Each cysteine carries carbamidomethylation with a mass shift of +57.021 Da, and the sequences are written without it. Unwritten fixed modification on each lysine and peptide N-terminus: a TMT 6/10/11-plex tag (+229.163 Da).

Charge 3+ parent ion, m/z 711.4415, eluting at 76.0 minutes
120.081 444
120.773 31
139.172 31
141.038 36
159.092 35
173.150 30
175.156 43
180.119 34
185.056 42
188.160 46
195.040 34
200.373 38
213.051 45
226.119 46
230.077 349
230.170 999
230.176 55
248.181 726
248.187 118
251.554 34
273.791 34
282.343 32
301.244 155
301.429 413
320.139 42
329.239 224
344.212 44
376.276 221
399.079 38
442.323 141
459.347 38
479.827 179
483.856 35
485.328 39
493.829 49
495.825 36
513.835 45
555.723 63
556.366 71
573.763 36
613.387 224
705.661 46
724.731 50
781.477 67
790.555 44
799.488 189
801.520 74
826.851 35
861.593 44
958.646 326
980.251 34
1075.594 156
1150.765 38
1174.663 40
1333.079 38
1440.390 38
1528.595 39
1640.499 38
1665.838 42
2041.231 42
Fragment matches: y_1 376.276; y_3 790.555; y_4 861.593; y_5 958.646; y_5^2+ 479.827; b_1 329.239; b_2 442.323; b_3 556.366; b_4 613.387; b_6 799.488; b_8 1075.594; b_9 1174.663; b_6-18 781.477; a_1 301.244; PAG internal 226.119; imm F 120.081; intact tag 230.170
Putative peptide: VLNGVSFEVPAGKK
Estimated confidence: confident
Modifications: only the fixed ones | Chemical formula: C90[13C]12H169N20[15N]3O25 | Mass error: +2.5 ppm | Matched intensity: 53% | Cleavages seen: 10 of 13 | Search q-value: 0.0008 | Protein: Iron-sulfur clusters transporter ABCB7, mitochondrial (Abcb7, Q61102) | Position in protein: 487-500 | Species: Mus musculus | Order not fixed by the main ion series: V5-S6, F7-E8, G12-K13

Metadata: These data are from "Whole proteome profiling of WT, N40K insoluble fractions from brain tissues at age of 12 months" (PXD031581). Biological source: Mus musculus. Conditions of this sample: run type: fraction series; material: hippocampus; time: 12 months of age; extract: RIPA-insoluble fraction (8 M urea, 2% SDS); tmt mix: wild type and N40K transgenic; fraction: 32. The protease used was trypsin. Spectra were recorded on Q Exactive HF using HCD fragmentation.